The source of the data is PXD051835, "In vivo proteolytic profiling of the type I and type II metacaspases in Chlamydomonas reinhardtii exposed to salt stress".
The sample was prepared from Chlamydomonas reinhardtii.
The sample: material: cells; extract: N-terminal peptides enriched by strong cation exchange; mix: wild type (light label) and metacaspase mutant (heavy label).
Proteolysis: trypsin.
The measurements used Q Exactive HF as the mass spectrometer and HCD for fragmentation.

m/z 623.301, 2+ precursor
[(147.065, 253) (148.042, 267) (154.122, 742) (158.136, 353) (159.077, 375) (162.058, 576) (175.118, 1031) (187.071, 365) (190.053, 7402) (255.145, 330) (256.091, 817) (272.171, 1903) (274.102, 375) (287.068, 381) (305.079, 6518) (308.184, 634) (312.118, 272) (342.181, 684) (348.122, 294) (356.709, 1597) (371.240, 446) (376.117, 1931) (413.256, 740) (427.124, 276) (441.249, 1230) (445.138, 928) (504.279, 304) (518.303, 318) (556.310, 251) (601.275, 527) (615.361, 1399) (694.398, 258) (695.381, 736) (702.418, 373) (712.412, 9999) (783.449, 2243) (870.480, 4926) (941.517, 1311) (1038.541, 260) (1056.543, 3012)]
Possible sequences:
#1 (+42.01)-M(+15.99)DASAPPFVPR 99%
Mods: acetylation on the N-terminus and oxidation on M1
Calculated mass: 1244.5860 Da
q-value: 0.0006
Species: Chlamydomonas reinhardtii
Precursor neutral mass: 1244.587 Da
Peak labels: 159.08 -> internal AS | 162.06 -> a1 | 175.12 -> y1 | 187.07 -> internal DA | 190.05 -> b1 | 255.15 -> y2-NH3 | 256.09 -> internal DAS-H2O | 272.17 -> y2 | 274.10 -> internal DAS | 287.07 -> b2-H2O | 305.08 -> b2 | 308.18 -> y5²⁺ | 312.12 -> b3-CH4SO | 342.18 -> internal PPF | 348.12 -> a3 | 356.71 -> y6²⁺ | 371.24 -> y3 | 376.12 -> b3 | 441.25 -> internal PPFV | 445.14 -> b4-H2O | 518.30 -> y4 | 615.36 -> y5 | 695.38 -> y6-NH3 | 712.41 -> y6 | 783.45 -> y7 | 870.48 -> y8 | 941.52 -> y9 | 1038.54 -> y10-H2O | 1056.54 -> y10